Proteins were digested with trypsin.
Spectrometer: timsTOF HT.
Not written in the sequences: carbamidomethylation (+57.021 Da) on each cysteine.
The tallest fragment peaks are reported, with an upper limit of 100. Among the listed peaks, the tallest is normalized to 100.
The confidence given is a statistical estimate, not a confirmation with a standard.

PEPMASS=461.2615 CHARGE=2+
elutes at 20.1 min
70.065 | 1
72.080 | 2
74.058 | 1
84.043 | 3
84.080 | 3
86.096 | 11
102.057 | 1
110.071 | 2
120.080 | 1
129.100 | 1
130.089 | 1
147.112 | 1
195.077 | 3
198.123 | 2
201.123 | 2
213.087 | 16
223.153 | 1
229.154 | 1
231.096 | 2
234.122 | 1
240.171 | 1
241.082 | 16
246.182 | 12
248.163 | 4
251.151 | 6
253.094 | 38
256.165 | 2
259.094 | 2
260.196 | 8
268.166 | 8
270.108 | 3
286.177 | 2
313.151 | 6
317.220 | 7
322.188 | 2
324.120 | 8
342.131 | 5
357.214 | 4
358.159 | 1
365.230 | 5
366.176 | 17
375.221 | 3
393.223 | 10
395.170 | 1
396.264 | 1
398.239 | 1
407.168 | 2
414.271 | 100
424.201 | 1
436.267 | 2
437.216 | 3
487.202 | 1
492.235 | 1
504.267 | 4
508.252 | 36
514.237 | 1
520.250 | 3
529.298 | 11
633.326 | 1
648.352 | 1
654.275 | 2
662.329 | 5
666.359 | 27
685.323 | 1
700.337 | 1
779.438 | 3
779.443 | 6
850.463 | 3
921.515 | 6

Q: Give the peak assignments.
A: 147.112 y1; 260.196 y2; 317.220 y3; 414.271 y4; 529.298 y5; 666.359 y6; 779.443 y7; 850.463 y8; 256.165 b3; 393.223 b4; 508.252 b5; 662.329 b7; 648.352 y6-H2O; 375.221 b4-H2O; 365.230 a4; 921.515 precursor; 213.087 int. DP; 223.153 int. IH-CO; 251.151 int. IH; 253.094 int. HD; 268.166 int. PGL; 270.108 int. DPG; 322.188 int. AIH; 366.176 int. IHD; 407.168 int. HDPG; 437.216 int. AIHD; 70.065 P immonium; 84.080 K-NH3 immonium; 86.096 L/I immonium; 110.071 H immonium

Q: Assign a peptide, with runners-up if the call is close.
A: AAIHDPGLK, secure, 99%

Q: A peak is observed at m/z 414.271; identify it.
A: At m/z 414.271 the ion is y4, which denotes the last 4 residues (PGLK), charge 1+.

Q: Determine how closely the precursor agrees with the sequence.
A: Theory gives m/z 461.2613; the error is then +0.5 ppm.

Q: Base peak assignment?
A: m/z 414.271, ion y4, the last 4 residues (PGLK), charge 1+.